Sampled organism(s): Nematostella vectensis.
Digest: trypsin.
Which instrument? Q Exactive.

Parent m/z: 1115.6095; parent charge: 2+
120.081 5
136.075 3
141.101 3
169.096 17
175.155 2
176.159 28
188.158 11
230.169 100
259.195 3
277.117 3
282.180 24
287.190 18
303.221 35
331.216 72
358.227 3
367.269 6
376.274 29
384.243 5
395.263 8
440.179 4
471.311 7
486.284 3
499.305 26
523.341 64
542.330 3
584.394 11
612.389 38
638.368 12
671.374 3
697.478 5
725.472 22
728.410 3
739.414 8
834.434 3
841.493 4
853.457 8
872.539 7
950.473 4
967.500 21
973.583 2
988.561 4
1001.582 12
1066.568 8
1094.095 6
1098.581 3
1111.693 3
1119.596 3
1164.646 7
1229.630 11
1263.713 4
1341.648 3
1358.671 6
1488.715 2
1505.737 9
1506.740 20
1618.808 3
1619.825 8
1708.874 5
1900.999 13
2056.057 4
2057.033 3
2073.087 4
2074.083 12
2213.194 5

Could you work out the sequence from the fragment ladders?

For precursor m/z 1115.6095 and charge 2+: neutral mass 2229.204 Da.

y series (read from the C-terminus; start 19.018, water plus a proton):
y1 376.274: +357.256 = K(+229.16)
y2 523.341: +147.067 = F
y3 638.368: +115.027 = D
y4 739.414: +101.046 = T
y5 853.457: +114.043 = N
y6 967.500: +114.043 = N
y7 1066.568: +99.068 = V
y8 1229.630: +163.062 = Y
y9 1358.671: +129.041 = E
y10 1505.737: +147.066 = F
Last y ion to MH+: 724.47 = a stretch that the mass alone does not identify

Here is the b series, read from the N-terminus and starting from a proton (1.007):
b1 331.216: +330.209 = T with the terminal +229.16
b3 499.305: +168.089 = possibly A + P
b4 612.389: +113.084 = L/I
b5 725.472: +113.083 = L/I
b6 872.539: +147.067 = F
b7 1001.582: +129.043 = E
b8 1164.646: +163.064 = Y
b9 1263.713: +99.067 = V

Sequence with mass gaps: (tmt)-T[168.089]LLFEYVNNTDFK(tmt). Leu and Ile weigh the same, so both are written L.

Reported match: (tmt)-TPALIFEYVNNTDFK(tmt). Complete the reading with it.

- PA: calculated 168.090, observed 168.089
Its calculated mass is 2229.209 Da, and the precursor gives 2229.204.

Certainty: 99%
Marked peaks:
- imm F, 120.08
- imm Y, 136.08
- int(PA-CO), 141.10
- int(PA), 169.10
- intact tag, 230.17
- int(FE), 277.12
- int(PAL), 282.18
- a1, 303.22
- b1, 331.22
- y1, 376.27
- int(PALI), 395.26
- int(FEY), 440.18
- a3, 471.31
- b3, 499.31
- y2, 523.34
- int(PALIF), 542.33
- a4, 584.39
- b4, 612.39
- y3, 638.37
- int(PALIFE), 671.37
- a5, 697.48
- b5, 725.47
- y4, 739.41
- y5, 853.46
- b6, 872.54
- y6-NH3, 950.47
- y6, 967.50
- a7, 973.58
- b7, 1001.58
- y7, 1066.57
- b8, 1164.65
- y8, 1229.63
- b9, 1263.71
- y9-NH3, 1341.65
- y9, 1358.67
- y10-NH3, 1488.72
- y10, 1505.74